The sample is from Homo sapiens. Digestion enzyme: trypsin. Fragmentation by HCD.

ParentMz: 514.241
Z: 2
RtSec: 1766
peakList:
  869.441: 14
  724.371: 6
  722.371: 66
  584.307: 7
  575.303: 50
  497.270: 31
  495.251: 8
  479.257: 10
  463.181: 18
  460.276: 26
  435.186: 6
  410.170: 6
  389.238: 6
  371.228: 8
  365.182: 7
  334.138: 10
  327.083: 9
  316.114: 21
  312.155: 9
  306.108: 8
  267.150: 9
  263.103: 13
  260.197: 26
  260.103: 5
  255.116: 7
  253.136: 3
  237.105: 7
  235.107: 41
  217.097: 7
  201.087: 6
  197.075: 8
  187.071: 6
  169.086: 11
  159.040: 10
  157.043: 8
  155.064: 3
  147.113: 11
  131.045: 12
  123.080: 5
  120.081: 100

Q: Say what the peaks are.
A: immonium F = 120.081; a1+ = 131.045; y1+ = 147.113; b1+ = 159.040; internal DA = 187.071; internal AE = 201.087; internal FD-CO = 235.107; y2+ = 260.197; internal FD = 263.103; b2+ = 306.108; internal DAE = 316.114; internal FDA = 334.138; y3-H2O+ = 371.228; y3+ = 389.238; internal FFD = 410.170; y4+ = 460.276; internal FDAE = 463.181; y5+ = 575.303; y6+ = 722.371; y7+ = 869.441

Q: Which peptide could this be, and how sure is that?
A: {"(carb)-DFFDAEIK": "firm"}

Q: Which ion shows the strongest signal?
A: You are looking at immonium F at m/z 120.081, which corresponds to the immonium ion of phenylalanine.

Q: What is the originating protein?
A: Bifunctional glutamate/proline--tRNA ligase (EPRS1, P07814), residues 1062 to 1069.